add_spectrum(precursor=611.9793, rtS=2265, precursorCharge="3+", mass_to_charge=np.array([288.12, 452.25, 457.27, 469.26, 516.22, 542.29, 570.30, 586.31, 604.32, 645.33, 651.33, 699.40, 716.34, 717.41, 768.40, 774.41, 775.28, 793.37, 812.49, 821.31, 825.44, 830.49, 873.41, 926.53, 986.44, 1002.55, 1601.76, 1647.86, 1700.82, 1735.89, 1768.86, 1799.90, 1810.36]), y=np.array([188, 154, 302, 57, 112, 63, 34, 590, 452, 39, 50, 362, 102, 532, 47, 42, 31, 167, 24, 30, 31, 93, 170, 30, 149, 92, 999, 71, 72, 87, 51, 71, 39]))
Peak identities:
604.32 y5
717.41 y6 +L
830.49 y7 +L
1647.86 y15
288.12 b3 +GET
516.22 b5 +LD
716.34 b7 +SI
457.27 y4-H2O
586.31 y5-H2O
699.40 y6-H2O
812.49 y7-H2O
926.53 y8-H2O
651.33 y12-NH3++
986.44 b10-H2O
Interpretation: GETLDSISSNLLETNLK
ID confidence: 0.90
Runners-up: nothing close
PTMs: none
Calculated monoisotopic mass: 1832.9367 Da
Matched intensity: 57%
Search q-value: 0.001
Neutral mass: 1832.916 Da

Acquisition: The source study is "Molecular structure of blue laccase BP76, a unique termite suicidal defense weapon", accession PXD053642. Derived from Neocapritermes taracua. Experimental condition: material: purified blue laccase BP76 protein; extract: LysC and trypsin digest. The digest was prepared with trypsin. Mass spectrometer: timsTOF SCP.